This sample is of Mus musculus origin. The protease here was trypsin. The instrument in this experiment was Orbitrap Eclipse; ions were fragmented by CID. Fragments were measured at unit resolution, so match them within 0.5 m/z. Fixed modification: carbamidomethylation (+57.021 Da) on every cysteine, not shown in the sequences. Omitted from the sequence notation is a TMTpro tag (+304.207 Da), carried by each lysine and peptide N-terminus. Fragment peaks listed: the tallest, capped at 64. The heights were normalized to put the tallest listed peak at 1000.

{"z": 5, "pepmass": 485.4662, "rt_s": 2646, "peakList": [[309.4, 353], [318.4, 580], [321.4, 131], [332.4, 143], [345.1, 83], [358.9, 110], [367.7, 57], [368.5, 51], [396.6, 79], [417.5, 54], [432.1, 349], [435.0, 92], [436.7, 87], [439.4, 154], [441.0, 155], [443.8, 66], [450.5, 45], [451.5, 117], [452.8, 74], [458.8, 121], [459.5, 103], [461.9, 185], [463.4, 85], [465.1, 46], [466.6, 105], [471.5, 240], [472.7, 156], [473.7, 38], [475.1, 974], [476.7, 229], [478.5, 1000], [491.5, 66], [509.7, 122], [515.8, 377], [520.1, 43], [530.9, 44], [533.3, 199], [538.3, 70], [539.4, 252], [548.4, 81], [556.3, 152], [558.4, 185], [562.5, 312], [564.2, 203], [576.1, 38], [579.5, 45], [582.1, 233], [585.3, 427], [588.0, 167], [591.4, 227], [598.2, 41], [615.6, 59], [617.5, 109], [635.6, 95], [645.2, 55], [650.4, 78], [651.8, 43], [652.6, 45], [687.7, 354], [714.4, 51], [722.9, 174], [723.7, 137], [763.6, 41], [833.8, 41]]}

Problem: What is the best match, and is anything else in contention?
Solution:
* GEATAERPGEAAVASSPSK | very high, 99%

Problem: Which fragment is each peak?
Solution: [(318.4, "y3^2"), (451.5, "y1"), (463.4, "a2"), (538.3, "y2"), (562.5, "b3"), (564.2, "y14^3"), (651.8, "b10^2"), (687.7, "b11^2"), (722.9, "b12^2")]

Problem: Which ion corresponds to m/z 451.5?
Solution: The ion y1 accounts for m/z 451.5: the last residue (K), charge 1+.

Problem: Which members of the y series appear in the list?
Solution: y1, y2, y3 and y14.

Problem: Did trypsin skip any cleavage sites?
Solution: No.